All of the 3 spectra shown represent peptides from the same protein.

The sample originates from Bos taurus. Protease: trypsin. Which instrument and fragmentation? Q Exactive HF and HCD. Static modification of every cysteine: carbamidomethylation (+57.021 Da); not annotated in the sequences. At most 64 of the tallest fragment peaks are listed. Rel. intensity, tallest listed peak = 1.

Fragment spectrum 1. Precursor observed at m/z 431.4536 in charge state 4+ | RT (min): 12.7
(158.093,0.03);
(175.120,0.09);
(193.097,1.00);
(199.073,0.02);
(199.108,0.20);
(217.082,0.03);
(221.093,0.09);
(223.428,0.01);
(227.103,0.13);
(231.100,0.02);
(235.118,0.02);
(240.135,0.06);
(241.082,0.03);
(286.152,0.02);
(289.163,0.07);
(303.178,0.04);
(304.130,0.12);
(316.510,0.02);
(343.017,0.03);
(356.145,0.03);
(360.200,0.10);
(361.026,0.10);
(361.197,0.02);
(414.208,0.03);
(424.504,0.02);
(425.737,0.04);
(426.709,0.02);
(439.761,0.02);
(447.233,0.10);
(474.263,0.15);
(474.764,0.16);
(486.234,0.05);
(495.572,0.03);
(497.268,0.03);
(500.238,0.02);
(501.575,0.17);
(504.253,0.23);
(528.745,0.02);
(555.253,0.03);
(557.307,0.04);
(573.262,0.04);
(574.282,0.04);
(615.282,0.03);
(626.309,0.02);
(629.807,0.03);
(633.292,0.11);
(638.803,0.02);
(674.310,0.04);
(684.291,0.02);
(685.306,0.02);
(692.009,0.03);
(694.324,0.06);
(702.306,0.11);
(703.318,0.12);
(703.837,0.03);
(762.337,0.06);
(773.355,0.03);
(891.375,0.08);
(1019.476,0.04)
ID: GYPEEKKEEEGSANR 0.99
Marked peaks: 158.093 y1-NH3 | 175.120 y1 | 193.097 a2 | 199.108 PE-CO internal | 221.093 b2 | 227.103 PE internal | 289.163 y2 | 356.145 PEE internal | 360.200 y3 | 447.233 y4 | 486.234 y5-H2O | 501.575 y13+++ | 504.253 y5 | 574.282 y10++ | 615.282 y6-H2O | 629.807 y11-H2O++ | 633.292 y6 | 638.803 y11++ | 694.324 y12-H2O++ | 703.318 y12++ | 762.337 y7 | 891.375 y8 | 1019.476 y9

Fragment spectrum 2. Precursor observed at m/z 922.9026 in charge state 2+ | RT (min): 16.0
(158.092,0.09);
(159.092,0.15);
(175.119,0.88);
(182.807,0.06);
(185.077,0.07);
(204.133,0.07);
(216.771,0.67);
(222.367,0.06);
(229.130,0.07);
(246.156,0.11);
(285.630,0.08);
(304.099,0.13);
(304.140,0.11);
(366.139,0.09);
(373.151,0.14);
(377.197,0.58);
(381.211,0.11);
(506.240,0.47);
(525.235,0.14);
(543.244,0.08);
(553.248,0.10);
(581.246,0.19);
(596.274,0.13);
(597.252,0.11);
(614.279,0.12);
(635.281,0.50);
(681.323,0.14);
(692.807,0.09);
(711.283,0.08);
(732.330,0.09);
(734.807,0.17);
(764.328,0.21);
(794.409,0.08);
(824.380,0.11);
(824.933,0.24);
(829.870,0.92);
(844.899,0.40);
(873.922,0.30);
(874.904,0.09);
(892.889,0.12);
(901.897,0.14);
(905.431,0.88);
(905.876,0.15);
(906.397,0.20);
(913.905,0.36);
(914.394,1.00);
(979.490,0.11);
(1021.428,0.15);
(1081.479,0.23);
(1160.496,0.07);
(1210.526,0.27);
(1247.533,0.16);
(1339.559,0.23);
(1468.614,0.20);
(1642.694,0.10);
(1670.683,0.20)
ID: GEWAHSRQEEEEMAR 0.99
Marked peaks: 158.092 y1-NH3 | 159.092 imm. W | 175.119 y1 | 229.130 y2-NH3 | 246.156 y2 | 373.151 b3 | 377.197 y3 | 506.240 y4 | 553.248 a5 | 581.246 b5 | 597.252 b10-NH3++ | 635.281 y5 | 692.807 y11-NH3++ | 734.807 b12++ | 764.328 y6 | 824.380 b7 | 829.870 y13++ | 913.905 precursor-H2O++ | 914.394 precursor-NH3++ | 1021.428 y8 | 1081.479 b9 | 1160.496 y9-NH3 | 1210.526 b10 | 1247.533 y10-NH3 | 1339.559 b11 | 1468.614 b12 | 1642.694 a14 | 1670.683 b14

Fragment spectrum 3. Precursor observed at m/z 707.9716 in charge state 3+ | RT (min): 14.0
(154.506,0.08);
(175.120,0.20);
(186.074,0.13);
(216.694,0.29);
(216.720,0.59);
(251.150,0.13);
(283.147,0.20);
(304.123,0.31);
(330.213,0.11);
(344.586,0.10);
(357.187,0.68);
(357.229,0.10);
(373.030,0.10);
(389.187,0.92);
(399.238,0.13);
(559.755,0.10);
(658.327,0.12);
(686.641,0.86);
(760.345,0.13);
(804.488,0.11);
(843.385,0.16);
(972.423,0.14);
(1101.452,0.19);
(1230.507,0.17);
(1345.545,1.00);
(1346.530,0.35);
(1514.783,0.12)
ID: RLEGEEEEEEDPDRSM[+15.9949]R 0.99
Marked peaks: 175.120 y1 | 251.150 y4-CH4SO++ | 283.147 y4++ | 357.187 y6-CH4SO++ | 389.187 y6++ | 399.238 b3 | 686.641 precursor-CH4SO+++ | 760.345 y6-NH3 | 843.385 b7 | 972.423 b8 | 1101.452 b9 | 1230.507 b10 | 1345.545 b11

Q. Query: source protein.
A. Chromogranin-A (CHGA, P05059).

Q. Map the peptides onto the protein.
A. GEWAHSRQEEEEMAR (290-304), RLEGEEEEEEDPDRSMR (349-365), GYPEEKKEEEGSANR (405-419).

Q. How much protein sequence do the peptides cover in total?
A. 10% of the sequence (47 out of 449 residues).